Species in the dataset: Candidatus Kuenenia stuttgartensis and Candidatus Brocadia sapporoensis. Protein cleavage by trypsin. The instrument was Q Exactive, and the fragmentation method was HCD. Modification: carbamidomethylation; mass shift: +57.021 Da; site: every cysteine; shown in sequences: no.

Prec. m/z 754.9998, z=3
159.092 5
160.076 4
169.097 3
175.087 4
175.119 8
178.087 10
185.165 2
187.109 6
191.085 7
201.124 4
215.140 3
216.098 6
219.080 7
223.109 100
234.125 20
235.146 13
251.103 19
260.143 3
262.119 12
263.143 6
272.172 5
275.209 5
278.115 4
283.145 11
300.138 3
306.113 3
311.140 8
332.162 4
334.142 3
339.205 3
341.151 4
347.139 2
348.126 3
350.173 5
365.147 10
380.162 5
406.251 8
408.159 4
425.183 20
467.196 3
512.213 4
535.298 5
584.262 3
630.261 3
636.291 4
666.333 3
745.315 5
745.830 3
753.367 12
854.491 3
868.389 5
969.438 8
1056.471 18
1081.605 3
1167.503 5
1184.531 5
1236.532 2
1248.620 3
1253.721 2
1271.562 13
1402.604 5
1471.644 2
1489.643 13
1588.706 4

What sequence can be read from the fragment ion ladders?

The precursor ion at m/z 754.9998 carries charge 3+, so its neutral mass is 2261.978 Da.

Here is the y series, read from the C-terminus and starting from water plus a proton (19.018):
y2 275.209: +256.191 = a mass that would fit K + K
y3 406.251: +131.042 = M
y4 535.298: +129.047 = E
y5 666.333: +131.035 = M
y6 753.367: +87.034 = S
y7 868.389: +115.022 = D
y8 969.438: +101.049 = T
y9 1056.471: +87.033 = S
y10 1184.531: +128.060 = Q
y11 1271.562: +87.031 = S
y12 1402.604: +131.042 = M
y13 1489.643: +87.039 = S
y14 1588.706: +99.063 = V
From the last y ion up to MH+: 674.28 = a gap of unknown composition

b ladder, starting at 1.007 for a proton, read from the N-terminus:
b2 251.103: +250.096 = maybe S + Y; order not shown
b3 365.147: +114.044 = N
b4 512.213: +147.066 = F

b 512.213 plus y 1588.706 differs from the neutral mass plus two protons by 163.07 = Y

The steps fix [250.096]NFYVSMSQSTDSMEM[256.191], where a mass stands for residues that they leave open.

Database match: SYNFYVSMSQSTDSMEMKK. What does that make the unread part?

250.096 = SY (calculated 250.095)
256.191 = KK (calculated 256.190)
Whole peptide: calculated 2261.964 Da, measured 2261.978.

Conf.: 99%
What each peak is:
m/z 275.209: y2 +KK
m/z 406.251: y3 +M
m/z 535.298: y4 +E
m/z 666.333: y5 +M
m/z 753.367: y6 +S
m/z 868.389: y7 +D
m/z 969.438: y8 +T
m/z 1056.471: y9 +S
m/z 1184.531: y10 +Q
m/z 1271.562: y11 +S
m/z 636.291: y11^2+
m/z 1402.604: y12 +M
m/z 1489.643: y13 +S
m/z 745.315: y13^2+
m/z 1588.706: y14 +V
m/z 251.103: b2 +SY
m/z 365.147: b3 +N
m/z 512.213: b4 +F
m/z 1167.503: y10-NH3
m/z 584.262: y10-NH3^2+
m/z 347.139: b3-H2O
m/z 223.109: a2
m/z 169.097: int VS-H2O
m/z 187.109: int VS
m/z 191.085: int SM-CO
m/z 216.098: int SQ
m/z 219.080: int SM
m/z 234.125: int NF-CO
m/z 260.143: int MK
m/z 262.119: int NF
m/z 278.115: int YN
m/z 283.145: int FY-CO
m/z 306.113: int SMS
m/z 311.140: int FY
m/z 332.162: int YVS-H2O
m/z 348.126: int SME
m/z 350.173: int YVS
m/z 425.183: int YNF